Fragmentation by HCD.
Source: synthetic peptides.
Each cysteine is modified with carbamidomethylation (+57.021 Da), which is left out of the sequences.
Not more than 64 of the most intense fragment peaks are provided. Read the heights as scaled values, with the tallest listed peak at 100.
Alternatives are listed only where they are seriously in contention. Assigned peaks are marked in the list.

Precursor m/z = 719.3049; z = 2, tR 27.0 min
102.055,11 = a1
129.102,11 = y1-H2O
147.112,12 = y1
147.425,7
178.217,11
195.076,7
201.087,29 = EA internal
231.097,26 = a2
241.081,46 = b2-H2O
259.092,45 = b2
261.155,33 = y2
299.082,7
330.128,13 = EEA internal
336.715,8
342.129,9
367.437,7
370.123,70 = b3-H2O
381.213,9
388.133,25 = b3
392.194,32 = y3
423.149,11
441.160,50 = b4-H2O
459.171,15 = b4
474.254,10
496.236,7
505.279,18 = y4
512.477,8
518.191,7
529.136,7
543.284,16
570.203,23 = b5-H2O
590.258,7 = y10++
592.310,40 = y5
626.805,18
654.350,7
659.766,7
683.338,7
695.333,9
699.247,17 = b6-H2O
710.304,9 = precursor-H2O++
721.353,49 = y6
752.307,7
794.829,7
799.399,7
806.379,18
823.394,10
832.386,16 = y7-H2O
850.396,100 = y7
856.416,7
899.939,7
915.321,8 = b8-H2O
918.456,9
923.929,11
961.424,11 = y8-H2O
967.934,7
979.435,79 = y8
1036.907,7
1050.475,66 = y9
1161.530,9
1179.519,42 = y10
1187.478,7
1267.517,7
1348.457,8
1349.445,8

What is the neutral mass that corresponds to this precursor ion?
1436.595 Da, which is the difference m/z − 1.00728 multiplied by 2.

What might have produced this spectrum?
EEEAEEESLMNK, 99%

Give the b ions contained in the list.
b2, b3 and b4.